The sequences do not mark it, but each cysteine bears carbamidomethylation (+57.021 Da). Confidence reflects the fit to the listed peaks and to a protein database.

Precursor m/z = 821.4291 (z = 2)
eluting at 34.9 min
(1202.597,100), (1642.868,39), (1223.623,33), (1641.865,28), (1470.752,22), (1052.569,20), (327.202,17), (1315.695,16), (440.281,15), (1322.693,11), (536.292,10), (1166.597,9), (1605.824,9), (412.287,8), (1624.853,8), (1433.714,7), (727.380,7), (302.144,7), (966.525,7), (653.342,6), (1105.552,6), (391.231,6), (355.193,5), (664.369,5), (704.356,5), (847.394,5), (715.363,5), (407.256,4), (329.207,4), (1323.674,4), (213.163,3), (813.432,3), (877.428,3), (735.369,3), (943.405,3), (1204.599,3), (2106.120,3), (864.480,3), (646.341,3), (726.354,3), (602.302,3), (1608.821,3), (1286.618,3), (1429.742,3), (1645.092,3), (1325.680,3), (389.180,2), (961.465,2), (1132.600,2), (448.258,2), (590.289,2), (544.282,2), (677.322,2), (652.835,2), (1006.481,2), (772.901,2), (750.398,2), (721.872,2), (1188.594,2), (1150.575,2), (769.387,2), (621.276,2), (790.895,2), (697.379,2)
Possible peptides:
#1 IVNLPVETSWQDLK (confidence 90%)
Calculated monoisotopic mass: 1640.8774 Da
Error: -20.5 ppm
Bonds covered: 6 of 13
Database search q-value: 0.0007
Neutral mass: 1640.844 Da
Stretches of unproven order: I1-V2, T8-K14
Peak labels: 1202.597 -> y10 | 327.202 -> b3 | 1315.695 -> y11 | 440.281 -> b4 | 1105.552 -> y9 | 715.363 -> y12++ | 213.163 -> b2 | 877.428 -> y7 | 1429.742 -> y12 | 544.282 -> y9-H2O++ | 1006.481 -> y8

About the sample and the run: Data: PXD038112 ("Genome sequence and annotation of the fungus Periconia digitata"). The sample is from Periconia digitata. Experimental condition: strain: Y3 (CNCM I-4278); material: mycelium. The digestion used trypsin. Data were collected on timsTOF Pro.